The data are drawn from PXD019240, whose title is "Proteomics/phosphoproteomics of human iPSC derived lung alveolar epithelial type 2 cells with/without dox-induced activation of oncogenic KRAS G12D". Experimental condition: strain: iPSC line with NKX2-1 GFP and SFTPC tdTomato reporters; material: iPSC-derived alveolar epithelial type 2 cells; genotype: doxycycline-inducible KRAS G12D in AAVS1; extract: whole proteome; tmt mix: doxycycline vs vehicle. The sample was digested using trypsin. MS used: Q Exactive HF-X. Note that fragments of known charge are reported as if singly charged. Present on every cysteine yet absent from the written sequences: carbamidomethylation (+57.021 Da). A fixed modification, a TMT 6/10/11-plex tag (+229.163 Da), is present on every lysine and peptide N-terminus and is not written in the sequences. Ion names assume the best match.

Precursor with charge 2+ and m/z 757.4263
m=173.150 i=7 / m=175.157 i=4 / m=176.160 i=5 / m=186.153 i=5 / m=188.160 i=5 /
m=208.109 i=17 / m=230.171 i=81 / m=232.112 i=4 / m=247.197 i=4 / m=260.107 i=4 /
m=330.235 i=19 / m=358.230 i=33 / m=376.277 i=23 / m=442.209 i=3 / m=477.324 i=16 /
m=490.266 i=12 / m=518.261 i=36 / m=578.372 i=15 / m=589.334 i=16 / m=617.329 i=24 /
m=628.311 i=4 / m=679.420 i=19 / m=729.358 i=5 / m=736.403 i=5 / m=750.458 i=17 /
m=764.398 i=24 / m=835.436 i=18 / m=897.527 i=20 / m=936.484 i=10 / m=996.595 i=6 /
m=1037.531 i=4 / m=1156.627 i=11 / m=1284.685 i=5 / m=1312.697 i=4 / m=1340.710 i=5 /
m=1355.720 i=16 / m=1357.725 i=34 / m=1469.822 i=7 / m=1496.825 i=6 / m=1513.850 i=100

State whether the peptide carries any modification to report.
No, nothing to report.

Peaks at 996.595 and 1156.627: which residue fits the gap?
Gap of 160.032 observed, consistent with residue mass 160.031 for cysteine (C) with carbamidomethylation.

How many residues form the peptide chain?
The peptide is 9 residues long.

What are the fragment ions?
y(1) +K 376.28, y(2) +T 477.32, y(3) +T 578.37, y(4) +T 679.42, y(5) +A 750.46, y(6) +F 897.53, y(7) +V 996.60, y(8) +C 1156.63, b(1) +Q 358.23, b(2) +C 518.26, b(3) +V 617.33, b(4) +F 764.40, b(5) +A 835.44, b(6) +T 936.48, b(7) +T 1037.53, a(1) 330.24, a(2) 490.27, a(3) 589.33, a(4) 736.40, precursor 1513.85, int(CV-CO) 232.11, int(CV) 260.11, intact tag 230.17

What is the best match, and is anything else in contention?
QCVFATTTK
P(correct): 0.99

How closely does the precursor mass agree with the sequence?
The m/z calculates to 757.4261, so the error is +0.3 ppm.

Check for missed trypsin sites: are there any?
It has none.

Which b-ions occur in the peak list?
b1, b2, b3, b4, b5, b6 and b7.

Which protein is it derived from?
Metal-response element-binding transcription factor 2 (MTF2, Q9Y483), residues 153 to 161.